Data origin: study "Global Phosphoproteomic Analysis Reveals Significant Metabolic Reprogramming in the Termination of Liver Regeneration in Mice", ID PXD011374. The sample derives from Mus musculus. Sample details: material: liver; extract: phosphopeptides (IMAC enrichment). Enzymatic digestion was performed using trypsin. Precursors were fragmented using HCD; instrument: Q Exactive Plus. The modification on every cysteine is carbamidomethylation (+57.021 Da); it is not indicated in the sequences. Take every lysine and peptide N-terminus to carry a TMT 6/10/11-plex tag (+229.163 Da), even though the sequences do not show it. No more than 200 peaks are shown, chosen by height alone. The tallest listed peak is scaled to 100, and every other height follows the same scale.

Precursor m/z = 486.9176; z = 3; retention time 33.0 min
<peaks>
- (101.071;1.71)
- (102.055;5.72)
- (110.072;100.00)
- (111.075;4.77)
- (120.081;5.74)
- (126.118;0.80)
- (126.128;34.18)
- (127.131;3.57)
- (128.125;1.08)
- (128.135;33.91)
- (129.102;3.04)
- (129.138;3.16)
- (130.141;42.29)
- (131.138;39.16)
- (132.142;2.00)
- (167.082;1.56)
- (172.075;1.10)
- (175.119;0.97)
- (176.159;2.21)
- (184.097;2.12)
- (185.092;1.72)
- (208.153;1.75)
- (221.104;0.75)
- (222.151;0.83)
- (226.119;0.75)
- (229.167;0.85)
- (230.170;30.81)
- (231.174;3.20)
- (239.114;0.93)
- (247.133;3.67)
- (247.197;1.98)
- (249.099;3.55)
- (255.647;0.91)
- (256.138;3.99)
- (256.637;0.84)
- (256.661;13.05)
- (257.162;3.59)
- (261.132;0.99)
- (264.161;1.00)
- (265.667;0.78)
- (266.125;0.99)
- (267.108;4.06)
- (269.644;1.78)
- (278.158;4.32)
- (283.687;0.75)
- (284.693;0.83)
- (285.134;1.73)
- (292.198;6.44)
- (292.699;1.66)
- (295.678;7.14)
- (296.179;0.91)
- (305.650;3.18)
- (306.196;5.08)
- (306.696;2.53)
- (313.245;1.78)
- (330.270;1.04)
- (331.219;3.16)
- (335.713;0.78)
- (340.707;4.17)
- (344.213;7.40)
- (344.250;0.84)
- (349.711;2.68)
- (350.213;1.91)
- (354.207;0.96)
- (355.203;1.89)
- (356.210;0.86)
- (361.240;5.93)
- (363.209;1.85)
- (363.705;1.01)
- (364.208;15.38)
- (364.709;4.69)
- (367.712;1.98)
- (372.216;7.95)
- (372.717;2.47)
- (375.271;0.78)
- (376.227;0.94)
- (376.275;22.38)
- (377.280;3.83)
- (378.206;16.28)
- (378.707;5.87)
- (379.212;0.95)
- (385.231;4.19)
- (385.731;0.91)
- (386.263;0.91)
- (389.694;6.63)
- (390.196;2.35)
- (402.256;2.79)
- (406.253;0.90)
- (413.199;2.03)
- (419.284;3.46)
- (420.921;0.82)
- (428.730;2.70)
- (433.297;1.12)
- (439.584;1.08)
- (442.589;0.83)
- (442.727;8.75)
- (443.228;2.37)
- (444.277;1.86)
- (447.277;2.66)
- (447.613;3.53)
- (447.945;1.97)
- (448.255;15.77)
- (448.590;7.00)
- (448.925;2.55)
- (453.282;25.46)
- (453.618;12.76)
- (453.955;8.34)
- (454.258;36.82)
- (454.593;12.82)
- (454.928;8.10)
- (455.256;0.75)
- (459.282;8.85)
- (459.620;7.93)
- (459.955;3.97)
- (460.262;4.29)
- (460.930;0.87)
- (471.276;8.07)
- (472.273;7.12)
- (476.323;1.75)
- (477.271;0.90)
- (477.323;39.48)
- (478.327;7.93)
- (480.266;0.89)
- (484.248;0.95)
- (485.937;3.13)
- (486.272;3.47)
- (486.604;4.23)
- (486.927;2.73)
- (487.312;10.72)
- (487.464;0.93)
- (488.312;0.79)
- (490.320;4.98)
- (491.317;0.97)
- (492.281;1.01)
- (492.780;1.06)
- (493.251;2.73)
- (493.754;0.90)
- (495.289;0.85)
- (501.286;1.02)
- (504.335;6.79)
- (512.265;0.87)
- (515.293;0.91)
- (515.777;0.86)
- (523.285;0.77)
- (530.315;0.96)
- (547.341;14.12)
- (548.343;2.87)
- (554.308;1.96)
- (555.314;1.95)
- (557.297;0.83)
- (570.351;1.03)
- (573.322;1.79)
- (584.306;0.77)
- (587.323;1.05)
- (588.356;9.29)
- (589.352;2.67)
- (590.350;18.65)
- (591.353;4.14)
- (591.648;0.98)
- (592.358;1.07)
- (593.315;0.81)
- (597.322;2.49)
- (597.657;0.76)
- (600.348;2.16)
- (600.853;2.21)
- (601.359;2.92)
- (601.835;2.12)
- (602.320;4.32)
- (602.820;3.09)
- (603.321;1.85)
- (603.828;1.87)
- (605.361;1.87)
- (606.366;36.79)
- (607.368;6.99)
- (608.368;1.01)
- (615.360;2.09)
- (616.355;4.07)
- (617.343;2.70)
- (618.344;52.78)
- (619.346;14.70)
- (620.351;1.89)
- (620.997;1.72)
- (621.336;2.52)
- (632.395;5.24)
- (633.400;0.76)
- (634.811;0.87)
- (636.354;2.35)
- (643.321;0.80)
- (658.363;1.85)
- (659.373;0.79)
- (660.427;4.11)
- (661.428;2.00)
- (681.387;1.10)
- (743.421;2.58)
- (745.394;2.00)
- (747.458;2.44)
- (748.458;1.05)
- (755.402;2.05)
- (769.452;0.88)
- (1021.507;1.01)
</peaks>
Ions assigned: y1 +K at 376.275 | y2 +T at 477.323 | y3 +E at 606.366 | y4 +H at 743.421 | y4(2+) at 372.216 | b1 +T at 331.219 | b2 +A at 402.256 | y3-18 at 588.356 | y4-18(2+) at 363.209 | y4-17(2+) at 363.705 | y7-98(2+) at 515.777 | b3-98 at 471.276 | b4-98 at 618.344 | b5-98 at 755.402 | b5-98(2+) at 378.206 | b6-98(2+) at 442.727 | b7-98(2+) at 493.251 | precursor-98(3+) at 454.258 | int HE-28 at 239.114 | int HE-18 at 249.099 | int HE at 267.108 | int FH at 285.134 | imm E at 102.055 | imm H at 110.072 | imm F at 120.081 | whole tag at 230.170 | reporter ion at 126.118 | reporter ion at 126.128 | reporter ion at 127.131 | reporter ion at 128.125 | reporter ion at 128.135 | reporter ion at 129.138 | reporter ion at 130.141 | reporter ion at 131.138 | imm H M+1 at 111.075 | reporter ion M+1 at 132.142 | whole tag M+1 at 231.174 | y4(2+) M+1 at 372.717 | y1 M+1 at 377.280 | b5-98(2+) M+1 at 378.707 | b5-98(2+) M+2 at 379.212 | b6-98(2+) M+1 at 443.228 | precursor-98(3+) M+1 at 454.593 | precursor-98(3+) M+2 at 454.928 | y2 M+1 at 478.327 | b7-98(2+) M+1 at 493.754 | y3 M+1 at 607.368 | y3 M+2 at 608.368 | b4-98 M+1 at 619.346 | b4-98 M+2 at 620.351
Ranked matches:
- TAS[Phospho]FHETK (99%)
Chemical formula: C56[13C]8H102N13[15N]2O21P | Intensity explained: 59% | Source protein: Thrombospondin type-1 domain-containing protein 1 (Thsd1, Q9JM61) | Position in protein: 652-659 | Taxon: Mus musculus | Precursor neutral mass: 1457.731 Da | Residues whose order the peaks leave open: S3-F4